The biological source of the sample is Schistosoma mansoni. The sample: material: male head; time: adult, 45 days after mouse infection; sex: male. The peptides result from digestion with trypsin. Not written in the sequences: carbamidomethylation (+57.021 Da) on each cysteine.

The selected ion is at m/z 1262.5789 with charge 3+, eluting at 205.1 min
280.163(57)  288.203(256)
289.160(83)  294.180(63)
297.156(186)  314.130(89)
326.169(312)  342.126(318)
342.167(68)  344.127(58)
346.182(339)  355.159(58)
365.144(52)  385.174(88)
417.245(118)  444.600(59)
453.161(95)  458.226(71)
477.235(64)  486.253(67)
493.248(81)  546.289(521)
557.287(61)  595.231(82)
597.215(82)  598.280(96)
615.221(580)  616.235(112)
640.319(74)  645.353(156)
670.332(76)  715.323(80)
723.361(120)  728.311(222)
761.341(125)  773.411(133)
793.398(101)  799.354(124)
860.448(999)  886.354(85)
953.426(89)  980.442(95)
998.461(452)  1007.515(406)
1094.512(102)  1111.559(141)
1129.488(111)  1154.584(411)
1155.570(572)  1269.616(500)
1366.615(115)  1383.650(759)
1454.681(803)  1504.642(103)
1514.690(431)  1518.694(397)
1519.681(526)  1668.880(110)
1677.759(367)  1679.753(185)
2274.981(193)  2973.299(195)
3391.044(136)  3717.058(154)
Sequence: AAQPEDASDLPDTSLPLDGSQYMNDFFSQVEEIR - strong
PTMs: none
Formula: C163H245N41O61S
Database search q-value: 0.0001
Neutral mass: 3784.715 Da
Residues whose order the peaks leave open: A1-Q21, I33-R34
Interpreted peaks:
mz,ion
288.203,y2
417.245,y3
546.289,y4
645.353,y5
773.411,y6
860.448,y7
1007.515,y8
1154.584,y9
1269.616,y10
1383.650,y11
1514.690,y12
1677.759,y13
1366.615,y11-NH3
595.231,b6-NH3
980.442,b10-H2O
297.156,int. AQP
326.169,int. DLP
355.159,int. QPE
598.280,int. PLDGSQ
615.221,int. PEDASD